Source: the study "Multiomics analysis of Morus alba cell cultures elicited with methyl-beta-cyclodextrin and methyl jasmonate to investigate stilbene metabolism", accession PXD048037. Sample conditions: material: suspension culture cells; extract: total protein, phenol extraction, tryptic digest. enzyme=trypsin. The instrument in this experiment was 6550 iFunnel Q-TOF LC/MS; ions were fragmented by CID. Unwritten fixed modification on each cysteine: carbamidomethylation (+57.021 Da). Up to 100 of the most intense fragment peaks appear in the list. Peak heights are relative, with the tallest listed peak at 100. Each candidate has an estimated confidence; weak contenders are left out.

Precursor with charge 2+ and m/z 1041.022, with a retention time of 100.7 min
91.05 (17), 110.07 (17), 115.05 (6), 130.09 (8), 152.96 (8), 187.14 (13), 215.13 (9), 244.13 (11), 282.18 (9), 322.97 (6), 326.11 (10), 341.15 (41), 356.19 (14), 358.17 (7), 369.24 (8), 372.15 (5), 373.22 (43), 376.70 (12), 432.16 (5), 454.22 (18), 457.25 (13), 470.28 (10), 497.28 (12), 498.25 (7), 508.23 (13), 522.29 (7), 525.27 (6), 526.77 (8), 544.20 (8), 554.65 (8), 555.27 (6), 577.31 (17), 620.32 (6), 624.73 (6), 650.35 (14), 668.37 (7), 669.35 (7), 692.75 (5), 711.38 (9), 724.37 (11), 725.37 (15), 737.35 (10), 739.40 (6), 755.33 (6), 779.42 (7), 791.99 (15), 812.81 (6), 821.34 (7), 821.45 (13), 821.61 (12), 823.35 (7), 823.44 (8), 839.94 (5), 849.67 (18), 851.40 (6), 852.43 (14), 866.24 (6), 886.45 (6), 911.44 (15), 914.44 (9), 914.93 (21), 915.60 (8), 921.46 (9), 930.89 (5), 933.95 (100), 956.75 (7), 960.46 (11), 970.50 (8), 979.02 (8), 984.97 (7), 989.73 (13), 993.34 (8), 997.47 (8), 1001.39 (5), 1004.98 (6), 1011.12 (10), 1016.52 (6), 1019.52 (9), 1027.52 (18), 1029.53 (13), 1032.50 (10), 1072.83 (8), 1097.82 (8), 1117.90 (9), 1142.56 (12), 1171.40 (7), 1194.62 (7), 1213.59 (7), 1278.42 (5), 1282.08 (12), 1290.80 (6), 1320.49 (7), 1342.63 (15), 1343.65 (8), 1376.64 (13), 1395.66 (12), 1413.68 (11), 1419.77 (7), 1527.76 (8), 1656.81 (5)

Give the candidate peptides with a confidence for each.
* ITPNELAEADGFVFGFPTR	0.99

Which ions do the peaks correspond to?
a2: 187.14
internal PNE: 341.15
y3-NH3: 356.19
y3: 373.22
internal PNEL: 454.22
b5: 555.27
y5: 577.31
b6-H2O: 650.35
b6: 668.37
y6: 724.37
b7: 739.40
y7: 823.44
b8-NH3: 851.40
b9-H2O: 921.46
y17^2+: 933.95
y8: 970.50
y9: 1027.52
precursor-NH3^2+: 1032.50
y10: 1142.56
y11: 1213.59
y12: 1342.63
y13-H2O: 1395.66
y13: 1413.68

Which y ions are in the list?
y3, y5, y6, y7, y8, y9, y10, y11, y12, y13 and y17.